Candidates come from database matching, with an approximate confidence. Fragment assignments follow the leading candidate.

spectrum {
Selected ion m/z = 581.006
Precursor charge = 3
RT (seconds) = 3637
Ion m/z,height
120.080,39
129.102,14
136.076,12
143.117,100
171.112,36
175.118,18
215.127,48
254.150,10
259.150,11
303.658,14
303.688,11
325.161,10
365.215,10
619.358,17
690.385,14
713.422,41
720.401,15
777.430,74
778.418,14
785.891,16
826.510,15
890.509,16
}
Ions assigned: a2 (143.12); b2 (171.11); y1 (175.12); y5 (619.36); y6 (690.39); y7-CH4SO (713.42); b8-H2O (720.40); y7 (777.43); y8-CH4SO (826.51); y8 (890.51)
Best match: GIANPLATILSAAM[Oxidation]LLR - strong, 90%
Modifications: oxidation on M14
Molecular formula: C77H137N21O22S
Calculated mass: 1739.9968 Da
Explained intensity: 62%
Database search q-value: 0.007

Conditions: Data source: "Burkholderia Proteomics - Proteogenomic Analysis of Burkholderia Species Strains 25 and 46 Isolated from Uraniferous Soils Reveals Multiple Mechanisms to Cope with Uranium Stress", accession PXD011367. Origin (species): Burkholderia sp. H5.7(2011). Conditions of this sample: strain: SRS-46; genome: SAMN08567954; material: cells; treatment: untreated (no uranium); dose: 0 µM uranium; time: 1 day; medium: 4 M medium with 0.04% yeast extract. Enzyme: trypsin. The experiment used Q Exactive as its mass spectrometer.